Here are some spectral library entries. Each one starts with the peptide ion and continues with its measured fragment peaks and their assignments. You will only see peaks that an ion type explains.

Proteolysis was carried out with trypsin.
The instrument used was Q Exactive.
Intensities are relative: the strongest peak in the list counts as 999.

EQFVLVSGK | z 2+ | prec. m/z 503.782
72.08 995 imm V
84.05 380 imm E-H2O
84.08 188 imm K-NH3
86.10 617 imm L/I
102.06 336 a1
120.08 999 imm F
129.10 377 y1-H2O
130.09 107 y1-NH3
147.11 277 y1
204.13 235 y2
213.16 168 internal VL
219.15 249 internal FV-CO
240.10 639 b2-H2O
247.14 235 internal FV
258.11 194 b2
291.17 760 y3
360.23 172 internal FVL
387.17 442 b3-H2O
390.23 464 y4
486.24 111 b4-H2O
602.39 277 y6
749.46 214 y7
Certainty: 0.99

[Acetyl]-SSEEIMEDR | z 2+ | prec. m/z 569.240
84.05 291 imm E-H2O
86.10 845 imm L/I
102.06 837 a1
104.05 356 imm M
130.05 161 b1
158.09 173 y1-NH3
175.12 905 y1
189.09 400 a2
199.07 734 b2-H2O
215.14 157 internal EI-CO
217.08 689 b2
243.13 167 internal EI
259.09 174 internal EE
290.15 510 y2
328.11 428 b3-H2O
346.12 569 b3
419.19 406 y3
475.17 186 b4
550.23 999 y4
663.31 689 y5
774.34 159 y6-H2O
792.36 755 y6
903.39 138 y7-H2O
921.40 140 y7
Certainty: 0.99

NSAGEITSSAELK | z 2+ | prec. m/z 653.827
102.06 396 imm E
129.10 710 y1-H2O
130.09 426 y1-NH3
147.11 585 y1
174.09 478 a2
202.08 999 b2
255.11 131 b3-H2O
260.20 129 y2
273.12 162 b3
634.34 156 y6
735.39 512 y7
848.48 124 y8
1034.54 441 y10
Certainty: 0.99